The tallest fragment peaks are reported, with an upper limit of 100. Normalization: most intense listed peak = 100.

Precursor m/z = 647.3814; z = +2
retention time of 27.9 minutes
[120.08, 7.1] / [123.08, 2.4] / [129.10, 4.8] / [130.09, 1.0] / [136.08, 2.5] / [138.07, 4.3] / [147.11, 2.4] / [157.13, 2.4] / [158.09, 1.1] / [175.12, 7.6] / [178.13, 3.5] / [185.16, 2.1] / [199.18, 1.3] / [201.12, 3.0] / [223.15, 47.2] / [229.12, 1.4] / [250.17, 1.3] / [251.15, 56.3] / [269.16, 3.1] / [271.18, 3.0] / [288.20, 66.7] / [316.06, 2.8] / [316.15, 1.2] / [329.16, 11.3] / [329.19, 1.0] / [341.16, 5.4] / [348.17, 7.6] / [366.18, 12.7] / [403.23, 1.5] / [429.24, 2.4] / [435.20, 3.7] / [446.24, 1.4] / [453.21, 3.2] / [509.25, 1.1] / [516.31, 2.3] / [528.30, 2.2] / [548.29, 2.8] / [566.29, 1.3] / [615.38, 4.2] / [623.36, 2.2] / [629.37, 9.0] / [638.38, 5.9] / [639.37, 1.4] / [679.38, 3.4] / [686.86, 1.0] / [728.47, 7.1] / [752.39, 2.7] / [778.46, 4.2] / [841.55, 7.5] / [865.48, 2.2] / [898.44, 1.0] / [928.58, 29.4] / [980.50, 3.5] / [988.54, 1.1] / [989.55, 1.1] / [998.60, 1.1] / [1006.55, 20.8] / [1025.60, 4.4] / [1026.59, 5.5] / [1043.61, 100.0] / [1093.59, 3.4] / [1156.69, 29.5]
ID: HLN(+0.98)SILVLDLR
Confidence in the match: 99%
Modified residues: deamidation on N3
Elemental formula: C58H100N16O17
Precursor error: +2.3 ppm
Precursor neutral mass: 1292.748 Da
Peak annotations:
158.09: y1-NH3
175.12: y1
201.12: SI internal
223.15: a2
229.12: LN(+0.98) internal
251.15: b2
271.18: y2-NH3
288.20: y2
316.15: LN(+0.98)S internal
348.17: b3-H2O
366.18: b3
403.23: y3
429.24: LN(+0.98)SI internal
435.20: b4-H2O
453.21: b4
516.31: y4
548.29: b5-H2O
566.29: b5
615.38: y5
638.38: p-H2O^2
679.38: b6
728.47: y6
841.55: y7
928.58: y8
988.54: b9-H2O
989.55: b9-H2O+i
1006.55: b9
1025.60: y9-H2O
1026.59: y9-NH3
1043.61: y9
1156.69: y10

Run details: The sample derives from Homo sapiens. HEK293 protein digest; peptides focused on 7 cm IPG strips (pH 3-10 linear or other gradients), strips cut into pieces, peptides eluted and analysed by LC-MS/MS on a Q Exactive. Sample details: run type: fraction series; strain: HEK293; material: cells; fraction: 07. The proteins were cleaved with trypsin. The fragmentation method was HCD.